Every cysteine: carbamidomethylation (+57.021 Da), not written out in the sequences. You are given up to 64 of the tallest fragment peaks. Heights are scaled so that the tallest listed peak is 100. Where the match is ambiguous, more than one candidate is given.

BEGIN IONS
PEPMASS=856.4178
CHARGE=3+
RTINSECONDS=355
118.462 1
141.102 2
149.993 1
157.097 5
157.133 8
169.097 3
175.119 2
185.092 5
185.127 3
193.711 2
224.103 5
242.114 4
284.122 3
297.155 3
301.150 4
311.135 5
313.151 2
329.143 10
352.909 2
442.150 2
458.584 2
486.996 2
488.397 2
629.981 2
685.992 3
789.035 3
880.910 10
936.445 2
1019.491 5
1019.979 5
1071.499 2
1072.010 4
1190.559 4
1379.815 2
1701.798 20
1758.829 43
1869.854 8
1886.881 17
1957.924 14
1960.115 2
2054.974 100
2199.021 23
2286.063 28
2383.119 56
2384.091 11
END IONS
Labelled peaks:
175.12: y1 +R
1190.56: y11
1701.80: y16
1758.83: y17 +G
1886.88: y18 +Q
1957.92: y19 +A
2054.97: y20 +P
1071.50: y21^2+ +S
2199.02: y22 +G
2286.06: y23 +S
2383.12: y24 +P
185.13: b2 +AL
1869.85: y18-NH3
1019.49: y20-NH3^2+
157.13: a2
141.10: internal PA-CO
157.10: internal PS-CO
169.10: internal PA
185.09: internal PS
224.10: internal PSG-H2O
242.11: internal PSG
297.16: internal PAQ
313.15: internal PQS
329.14: internal PSGS
1072.01: y21^2+ iso1
Suggested sequence: ALPSGSPAQGPSGNRPQSTGLSCQGR
Match probability: 90%
Modified residues: only the fixed ones | Formula: C103H171N37O38S | Calculated monoisotopic mass: 2566.2306 Da | Error: +0.4 ppm | Explained intensity: 85% | Backbone bonds with an ion: 11 of 25 | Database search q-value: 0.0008

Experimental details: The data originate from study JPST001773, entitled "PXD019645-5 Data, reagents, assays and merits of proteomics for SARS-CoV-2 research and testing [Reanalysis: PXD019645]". Protease used: trypsin. Mass spectrometer: Orbitrap Fusion Lumos.